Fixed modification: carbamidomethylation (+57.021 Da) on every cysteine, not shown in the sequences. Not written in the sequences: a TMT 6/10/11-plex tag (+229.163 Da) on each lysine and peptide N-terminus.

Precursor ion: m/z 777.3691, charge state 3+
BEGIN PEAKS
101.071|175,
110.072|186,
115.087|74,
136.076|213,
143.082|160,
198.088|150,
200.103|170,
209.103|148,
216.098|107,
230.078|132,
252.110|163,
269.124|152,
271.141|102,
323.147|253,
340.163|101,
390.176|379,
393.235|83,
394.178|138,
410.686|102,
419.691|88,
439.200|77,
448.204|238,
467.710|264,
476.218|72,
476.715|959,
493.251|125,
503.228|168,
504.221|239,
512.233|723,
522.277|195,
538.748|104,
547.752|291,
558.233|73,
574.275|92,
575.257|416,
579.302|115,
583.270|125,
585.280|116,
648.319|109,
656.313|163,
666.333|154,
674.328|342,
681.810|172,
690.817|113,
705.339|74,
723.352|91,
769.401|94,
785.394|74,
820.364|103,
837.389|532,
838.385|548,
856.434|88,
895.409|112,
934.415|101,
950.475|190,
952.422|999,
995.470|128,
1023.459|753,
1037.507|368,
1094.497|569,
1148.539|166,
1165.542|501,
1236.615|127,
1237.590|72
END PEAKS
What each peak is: 390.176 is y3 +HAY; 504.221 is y4 +N; 575.257 is y5 +A; 674.328 is y6 +V; 837.389 is y7 +Y; 950.475 is y8 +L; 1037.507 is y9 +S; 1236.615 is y11 +AQ; 393.235 is b1 +Y; 522.277 is b2 +E; 579.302 is b3 +G; 666.333 is b4 +S; 723.352 is b5 +G; 838.385 is b6 +D; 895.409 is b7 +G; 952.422 is b8 +G; 1023.459 is b9 +A; 1094.497 is b10 +A; 1165.542 is b11 +A; 558.233 is y5-NH3; 410.686 is y7-NH3^2; 1148.539 is y10-NH3; 574.275 is y10-H2O^2; 648.319 is b4-H2O; 705.339 is b5-H2O; 820.364 is b6-H2O; 934.415 is b8-H2O; 995.470 is a9; 115.087 is int. AA-CO; 143.082 is int. AA; 198.088 is int. QS-H2O; 200.103 is int. AQ; 209.103 is int. HA; 216.098 is int. QS; 230.078 is int. GDG; 252.110 is int. NH; 271.141 is int. AAQ; 323.147 is int. ANH; 101.071 is immonium Q; 110.072 is immonium H; 136.076 is immonium Y
Top candidate: YEGSGDGGAAAQSLYVANHAY
ID confidence: 0.99
Competing matches: none in contention
Modified residues: only the fixed ones | Molecular formula: C99[13C]4H149N26[15N]O35 | Precursor mass error: +1.7 ppm | Bonds covered: 18 of 20 | Protein: Fructose-bisphosphate aldolase C (Aldoc, P09117) | Location: 343-363 | Stretches of unproven order: H19-Y21

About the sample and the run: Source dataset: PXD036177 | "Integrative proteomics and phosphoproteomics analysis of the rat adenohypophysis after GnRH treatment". Origin (species): Rattus norvegicus. Sample conditions: material: adenohypophysis; multiplexed conditions: negative control and GnRH (gonadorelin) treated. The protease used was trypsin. Instrument = Q Exactive HF; fragmentation = HCD.